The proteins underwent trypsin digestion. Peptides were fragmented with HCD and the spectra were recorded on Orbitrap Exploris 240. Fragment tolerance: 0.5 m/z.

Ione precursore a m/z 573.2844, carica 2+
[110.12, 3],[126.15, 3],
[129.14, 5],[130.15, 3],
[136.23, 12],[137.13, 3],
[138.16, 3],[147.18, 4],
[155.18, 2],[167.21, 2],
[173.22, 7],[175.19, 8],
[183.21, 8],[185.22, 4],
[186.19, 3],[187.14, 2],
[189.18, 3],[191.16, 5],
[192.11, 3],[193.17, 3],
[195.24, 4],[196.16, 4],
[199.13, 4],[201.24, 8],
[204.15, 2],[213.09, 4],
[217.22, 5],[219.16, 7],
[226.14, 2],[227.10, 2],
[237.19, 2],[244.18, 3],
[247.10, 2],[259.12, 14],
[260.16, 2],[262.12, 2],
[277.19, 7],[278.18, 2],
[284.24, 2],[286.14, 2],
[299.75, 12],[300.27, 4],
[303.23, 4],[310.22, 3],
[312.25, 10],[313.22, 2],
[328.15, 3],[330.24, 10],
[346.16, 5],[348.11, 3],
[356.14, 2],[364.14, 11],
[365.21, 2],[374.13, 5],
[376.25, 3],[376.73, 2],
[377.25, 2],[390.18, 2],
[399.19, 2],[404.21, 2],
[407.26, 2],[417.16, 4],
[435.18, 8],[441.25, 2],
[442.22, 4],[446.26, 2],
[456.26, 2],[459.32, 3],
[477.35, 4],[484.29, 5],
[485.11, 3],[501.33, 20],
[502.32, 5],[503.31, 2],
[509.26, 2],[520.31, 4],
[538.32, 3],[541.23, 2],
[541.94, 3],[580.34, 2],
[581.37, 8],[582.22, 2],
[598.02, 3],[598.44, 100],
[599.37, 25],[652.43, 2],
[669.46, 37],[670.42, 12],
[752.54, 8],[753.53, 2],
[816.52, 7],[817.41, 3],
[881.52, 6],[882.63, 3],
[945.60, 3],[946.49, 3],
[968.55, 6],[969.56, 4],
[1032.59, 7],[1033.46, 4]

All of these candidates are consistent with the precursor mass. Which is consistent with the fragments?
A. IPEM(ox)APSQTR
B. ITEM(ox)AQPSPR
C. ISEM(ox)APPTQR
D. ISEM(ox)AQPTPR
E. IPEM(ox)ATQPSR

ISEM(ox)APPTQR, candidate C.

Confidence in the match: very high
Explained peaks: a2 = 173.22; y1 = 175.19; b2-H2O = 183.21; b2 = 201.24; y5^2 = 299.75; y2 = 303.23; b3-H2O = 312.25; b3 = 330.24; b4-H2O = 459.32; b4 = 477.35; y4 = 501.33; y4 iso1 = 502.32; y5-NH3 = 581.37; y5-NH3 iso1 = 582.22; y5 = 598.44; y5 iso1 = 599.37; y6 = 669.46; y6 iso1 = 670.42; y7 = 816.52; y7 iso1 = 817.41; y8 = 945.60; y9 = 1032.59; y9 iso1 = 1033.46